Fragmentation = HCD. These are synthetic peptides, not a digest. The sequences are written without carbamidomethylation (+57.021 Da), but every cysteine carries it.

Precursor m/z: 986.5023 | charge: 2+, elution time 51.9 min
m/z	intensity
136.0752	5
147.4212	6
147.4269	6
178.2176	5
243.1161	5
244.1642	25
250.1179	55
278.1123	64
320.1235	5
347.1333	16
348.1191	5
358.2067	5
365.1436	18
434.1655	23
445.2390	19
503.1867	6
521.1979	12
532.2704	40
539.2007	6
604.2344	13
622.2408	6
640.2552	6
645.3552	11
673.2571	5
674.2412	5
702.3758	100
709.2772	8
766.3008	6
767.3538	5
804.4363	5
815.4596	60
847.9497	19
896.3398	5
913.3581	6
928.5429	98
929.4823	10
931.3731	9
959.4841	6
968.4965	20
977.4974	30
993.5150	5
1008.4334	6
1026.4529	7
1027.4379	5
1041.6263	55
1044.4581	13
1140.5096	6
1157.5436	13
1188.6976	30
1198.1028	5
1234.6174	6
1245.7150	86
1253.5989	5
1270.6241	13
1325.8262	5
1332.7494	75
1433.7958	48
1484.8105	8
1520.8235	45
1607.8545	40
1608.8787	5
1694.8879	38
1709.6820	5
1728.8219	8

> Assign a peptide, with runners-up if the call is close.
1. NYSSSTSGFILLGLSSNPK (confident, 99%)

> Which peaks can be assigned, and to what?
702.3758 y7+, 928.5429 y9+, 1245.7150 y12+, 1332.7494 y13+, 278.1123 b2+, 815.4596 y8+, 1041.6263 y10+, 250.1179 a2+, 1433.7958 y14+, 1520.8235 y15+, 532.2704 y5+, 1607.8545 y16+, 1694.8879 y17+, 977.4974 precursor-H2O++, 1188.6976 y11+, 244.1642 y2+, 434.1655 b4-H2O+, 847.9497 y17++, 445.2390 y4+, 365.1436 b3+, 347.1333 b3-H2O+, 1044.4581 b10+, 1270.6241 b12+, 1157.5436 b11+, 521.1979 b5-H2O+, 645.3552 y6+, 929.4823 y18++, 931.3731 b9+, 1728.8219 b17+, 709.2772 b7-H2O+, 1026.4529 b10-H2O+, 1140.5096 b11-NH3+, 640.2552 b6+, 913.3581 b9-H2O+, 622.2408 b6-H2O+, 766.3008 b8-H2O+, 1027.4379 b10-NH3+, 804.4363 y16++, 358.2067 y3+, 136.0752 imm(Y), 1253.5989 b12-NH3+, 348.1191 b3-NH3+

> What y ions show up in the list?
y2, y3, y4, y5, y6, y7, y8, y9, y10, y11, y12, y13, y14, y15, y16, y17 and y18.

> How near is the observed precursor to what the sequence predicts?
Error -2.5 ppm vs. calculated m/z 986.5047.

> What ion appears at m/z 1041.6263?
m/z 1041.6263, ion y10+, the last 10 residues (ILLGLSSNPK), charge 1+.